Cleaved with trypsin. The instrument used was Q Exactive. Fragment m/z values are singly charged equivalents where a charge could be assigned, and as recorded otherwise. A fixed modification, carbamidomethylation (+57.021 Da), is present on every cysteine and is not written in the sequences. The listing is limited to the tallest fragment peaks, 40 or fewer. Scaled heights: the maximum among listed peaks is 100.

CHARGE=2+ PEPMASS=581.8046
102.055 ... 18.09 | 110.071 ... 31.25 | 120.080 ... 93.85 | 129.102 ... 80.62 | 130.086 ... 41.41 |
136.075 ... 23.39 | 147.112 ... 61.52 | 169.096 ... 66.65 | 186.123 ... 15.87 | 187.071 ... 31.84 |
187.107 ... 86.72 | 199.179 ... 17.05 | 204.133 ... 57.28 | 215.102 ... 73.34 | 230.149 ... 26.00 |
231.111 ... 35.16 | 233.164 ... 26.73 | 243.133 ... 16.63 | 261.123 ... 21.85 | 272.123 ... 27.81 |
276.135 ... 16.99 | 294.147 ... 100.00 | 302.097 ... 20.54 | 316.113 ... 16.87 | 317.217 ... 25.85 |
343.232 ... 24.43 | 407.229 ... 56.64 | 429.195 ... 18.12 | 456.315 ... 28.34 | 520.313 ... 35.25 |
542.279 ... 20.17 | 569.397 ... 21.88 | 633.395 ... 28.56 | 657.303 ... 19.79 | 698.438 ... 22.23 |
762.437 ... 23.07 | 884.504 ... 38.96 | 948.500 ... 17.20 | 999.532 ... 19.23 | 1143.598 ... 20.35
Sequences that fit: {"VDGEELLIM[Oxidation]K": "99%"}
Modifications: oxidation on M9
Elemental formula: C50H87N11O18S
Precursor error: -0.4 ppm
Cleavages seen: 8 of 9
Precursor neutral mass: 1161.595 Da
Order not shown by the fragments: V1-D2
What each peak is: E immonium = 102.055 | y1-H2O = 129.102 | y1-NH3 = 130.086 | y1 = 147.112 | a2 = 187.107 | b2 = 215.102 | y2-CH4SO = 230.149 | b3 = 272.123 | y2-H2O = 276.135 | y2 = 294.147 | int DGE = 302.097 | int GEE = 316.113 | y3-CH4SO = 343.232 | y3 = 407.229 | int GEEL = 429.195 | y4-CH4SO = 456.315 | y4 = 520.313 | y5-CH4SO = 569.397 | y5 = 633.395 | y6-CH4SO = 698.438 | y6 = 762.437 | y8-CH4SO = 884.504 | y8 = 948.500 | y9-CH4SO = 999.532